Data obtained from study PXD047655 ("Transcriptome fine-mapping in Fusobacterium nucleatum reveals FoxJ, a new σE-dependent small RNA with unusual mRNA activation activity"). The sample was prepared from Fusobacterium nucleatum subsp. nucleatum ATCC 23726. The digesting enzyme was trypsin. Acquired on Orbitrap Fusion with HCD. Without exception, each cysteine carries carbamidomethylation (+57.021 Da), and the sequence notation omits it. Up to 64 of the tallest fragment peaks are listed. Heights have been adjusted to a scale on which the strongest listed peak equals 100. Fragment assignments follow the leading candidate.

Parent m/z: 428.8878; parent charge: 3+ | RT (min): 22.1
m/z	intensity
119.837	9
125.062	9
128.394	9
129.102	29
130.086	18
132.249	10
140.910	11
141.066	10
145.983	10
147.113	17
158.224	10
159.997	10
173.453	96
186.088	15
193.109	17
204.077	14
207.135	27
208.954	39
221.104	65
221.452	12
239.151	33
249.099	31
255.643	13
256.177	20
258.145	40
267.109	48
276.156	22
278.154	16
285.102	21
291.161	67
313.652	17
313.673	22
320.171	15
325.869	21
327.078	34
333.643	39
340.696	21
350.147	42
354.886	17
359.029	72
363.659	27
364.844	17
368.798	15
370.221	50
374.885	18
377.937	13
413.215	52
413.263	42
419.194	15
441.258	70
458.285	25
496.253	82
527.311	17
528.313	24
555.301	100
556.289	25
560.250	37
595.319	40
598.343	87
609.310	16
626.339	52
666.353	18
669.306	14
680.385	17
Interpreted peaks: 147.113 y1 +K | 276.156 y2 +E | 413.215 y3 +H | 560.250 y4 +M[+15.9949] | 256.177 b2 +VR | 370.221 b3 +N | 441.258 b4 +A | 555.301 b5 +N | 278.154 b5++ | 626.339 b6 +A | 313.673 b6++ | 129.102 y1-H2O | 130.086 y1-NH3 | 258.145 y2-H2O | 595.319 y5-CH4SO | 239.151 b2-NH3 | 609.310 b6-NH3 | 496.253 b9-H2O++ | 413.263 a4 | 598.343 a6
Candidate sequences:
1. VRNANAVM[+15.9949]HEK: firm
Calculated monoisotopic mass: 1283.6405 Da
Explained intensity: 44%
Bonds covered: 9 of 10
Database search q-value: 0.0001
From protein: Small ribosomal subunit protein uS8 (rpsH, Q8RIH0)
Position in protein: 14-24
Measured neutral mass: 1283.642 Da
Stretches of unproven order: V1-R2